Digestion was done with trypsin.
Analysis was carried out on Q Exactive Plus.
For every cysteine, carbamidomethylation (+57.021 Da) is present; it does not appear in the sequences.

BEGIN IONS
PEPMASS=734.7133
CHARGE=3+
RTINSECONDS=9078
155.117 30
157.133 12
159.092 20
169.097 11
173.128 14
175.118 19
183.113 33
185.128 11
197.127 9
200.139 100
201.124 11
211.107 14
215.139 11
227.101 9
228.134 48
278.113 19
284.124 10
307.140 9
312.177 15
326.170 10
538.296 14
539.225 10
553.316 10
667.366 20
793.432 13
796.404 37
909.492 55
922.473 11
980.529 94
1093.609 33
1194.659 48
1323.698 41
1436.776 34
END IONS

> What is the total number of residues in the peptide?
It contains 19 residues.

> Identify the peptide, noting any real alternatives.
- NLNYNFLETLALENHGLAR (near certain, 99%)

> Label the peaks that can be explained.
| m/z | ion |
|---|---|
| 157.133 | int LA-CO |
| 175.118 | y_1 |
| 185.128 | int LA |
| 197.127 | int TL-H2O |
| 200.139 | a_2 |
| 211.107 | b_2-NH3 |
| 215.139 | int TL |
| 228.134 | b_2 |
| 278.113 | int NY |
| 538.296 | y_10-H2O 2+ |
| 539.225 | int NYNF |
| 553.316 | y_5 |
| 667.366 | y_6 |
| 796.404 | y_7 |
| 909.492 | y_8 |
| 922.473 | y_16-NH3 2+ |
| 980.529 | y_9 |
| 1093.609 | y_10 |
| 1194.659 | y_11 |
| 1323.698 | y_12 |
| 1436.776 | y_13 |

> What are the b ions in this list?
b2.